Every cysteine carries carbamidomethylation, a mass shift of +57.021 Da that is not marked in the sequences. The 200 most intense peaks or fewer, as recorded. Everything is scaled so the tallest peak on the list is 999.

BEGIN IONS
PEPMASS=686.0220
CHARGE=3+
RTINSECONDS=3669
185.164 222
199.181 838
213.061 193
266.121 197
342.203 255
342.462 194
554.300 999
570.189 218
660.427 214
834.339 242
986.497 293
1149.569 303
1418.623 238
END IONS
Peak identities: 554.30 (y5) | 986.50 (y9) | 1149.57 (y10 +Y) | 342.20 (b3 +LID) | 199.18 (a2)
Likeliest peptide: LIDLLDSHYFGVEPPQGR
Certainty: toss-up, 60%
Precursor neutral mass: 2055.044 Da

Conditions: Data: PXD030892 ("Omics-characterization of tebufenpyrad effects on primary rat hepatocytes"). The sample was obtained from Rattus norvegicus. Sample details: treatment: vehicle (DMSO); dose: 0 µM (1% DMSO); time: 24 h. The sample was digested using trypsin. Acquisition instrument: Q Exactive.